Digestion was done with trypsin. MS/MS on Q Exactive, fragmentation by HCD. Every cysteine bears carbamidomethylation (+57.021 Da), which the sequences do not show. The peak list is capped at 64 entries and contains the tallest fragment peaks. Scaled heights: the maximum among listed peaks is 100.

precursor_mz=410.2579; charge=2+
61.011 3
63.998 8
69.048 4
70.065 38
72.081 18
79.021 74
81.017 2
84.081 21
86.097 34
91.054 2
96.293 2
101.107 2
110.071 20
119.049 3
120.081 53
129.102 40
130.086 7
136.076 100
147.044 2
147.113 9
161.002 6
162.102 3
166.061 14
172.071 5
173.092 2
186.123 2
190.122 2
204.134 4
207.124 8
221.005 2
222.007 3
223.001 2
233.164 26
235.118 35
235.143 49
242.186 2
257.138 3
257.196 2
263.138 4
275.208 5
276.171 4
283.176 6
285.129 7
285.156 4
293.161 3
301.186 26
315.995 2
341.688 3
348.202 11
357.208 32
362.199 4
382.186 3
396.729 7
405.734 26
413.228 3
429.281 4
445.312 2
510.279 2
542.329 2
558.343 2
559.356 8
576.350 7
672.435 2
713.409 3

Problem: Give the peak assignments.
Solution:
ion	m/z
y1 +K	147.113
y2 +K	275.208
y4 +GL	445.312
y5 +N	559.356
y6 +I	672.435
y1-H2O	129.102
y1-NH3	130.086
y2-H2O	257.196
y5-NH3	542.329
a2	233.164
Imm-K-NH3	84.081
Imm-L/I	86.097
Imm-K	101.107
Imm-F	120.081

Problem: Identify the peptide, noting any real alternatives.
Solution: {"FINGLKK": "99%"}

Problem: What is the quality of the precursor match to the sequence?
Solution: A theoretical m/z of 410.2580 puts the error at -0.2 ppm.